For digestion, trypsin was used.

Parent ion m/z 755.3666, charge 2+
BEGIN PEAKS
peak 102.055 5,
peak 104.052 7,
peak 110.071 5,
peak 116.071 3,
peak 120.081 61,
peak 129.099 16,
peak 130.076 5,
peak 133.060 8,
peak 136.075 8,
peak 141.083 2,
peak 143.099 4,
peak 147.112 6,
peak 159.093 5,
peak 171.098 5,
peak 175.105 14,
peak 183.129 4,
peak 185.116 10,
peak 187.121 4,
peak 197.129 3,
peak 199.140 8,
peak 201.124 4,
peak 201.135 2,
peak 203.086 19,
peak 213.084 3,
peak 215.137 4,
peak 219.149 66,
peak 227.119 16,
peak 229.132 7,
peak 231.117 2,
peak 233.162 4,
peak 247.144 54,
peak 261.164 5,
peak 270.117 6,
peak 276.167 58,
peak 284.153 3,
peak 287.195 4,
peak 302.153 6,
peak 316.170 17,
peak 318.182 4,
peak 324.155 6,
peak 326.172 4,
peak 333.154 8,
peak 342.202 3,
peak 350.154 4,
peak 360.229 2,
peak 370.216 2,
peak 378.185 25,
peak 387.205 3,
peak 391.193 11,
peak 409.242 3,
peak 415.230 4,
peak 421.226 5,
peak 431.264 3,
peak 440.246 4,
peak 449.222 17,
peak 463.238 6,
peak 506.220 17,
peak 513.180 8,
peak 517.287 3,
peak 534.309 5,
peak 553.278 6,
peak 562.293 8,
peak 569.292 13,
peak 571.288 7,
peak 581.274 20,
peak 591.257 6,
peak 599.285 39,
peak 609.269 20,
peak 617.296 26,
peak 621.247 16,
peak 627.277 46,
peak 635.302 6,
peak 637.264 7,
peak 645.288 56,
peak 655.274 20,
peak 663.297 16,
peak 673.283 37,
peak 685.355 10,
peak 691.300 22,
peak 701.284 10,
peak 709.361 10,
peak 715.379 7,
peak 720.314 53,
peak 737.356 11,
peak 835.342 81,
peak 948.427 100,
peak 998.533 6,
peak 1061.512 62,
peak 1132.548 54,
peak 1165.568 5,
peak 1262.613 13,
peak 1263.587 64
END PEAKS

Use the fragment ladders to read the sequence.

Neutral precursor mass: 1508.719 Da, from m/z 755.3666 at charge 2+.

The y series is read from the C-terminus and starts from water plus a proton (19.018):
y2 276.167: +257.149 = a mass that would fit E + K, or R + T
y3 391.193: +115.026 = D
y4 506.220: +115.027 = D
y5 621.247: +115.027 = D
y6 720.314: +99.067 = V
y7 835.342: +115.028 = D
y8 948.427: +113.085 = L/I
y9 1061.512: +113.085 = L/I
y10 1132.548: +71.036 = A
y11 1263.587: +131.039 = M
Delta mass, final y ion to intact peptide (MH+): 246.14 = a mass that would fit F + V

b ions in order from the N-terminus, measured from a proton (1.007):
b2 247.144: +246.137 = a mass that would fit F + V
b3 378.185: +131.041 = M
b4 449.222: +71.037 = A

These steps get as far as <246.137>MALLDVDDD<257.149>, leaving the gaps open. Leu and Ile weigh the same, so both are written L.

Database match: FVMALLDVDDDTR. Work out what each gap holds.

FV weighs 246.137, for the gap of 246.137.
TR weighs 257.149, for the gap of 257.149.
Calculated mass 1508.718 Da; observed 1508.719 Da.

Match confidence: very high
Assignments: 948.427 y8 | 835.342 y7 | 219.149 a2 | 1263.587 y11 | 1061.512 y9 | 120.081 imm. F | 276.167 y2 | 1132.548 y10 | 247.144 b2 | 720.314 y6 | 378.185 b3 | 203.086 internal-MA | 449.222 b4 | 506.220 y4 | 316.170 internal-MAL | 621.247 y5 | 391.193 y3 | 229.132 b2-H2O | 104.052 imm. M | 302.153 internal-VMA | 421.226 a4 | 342.202 internal-LLD | 231.117 internal-VM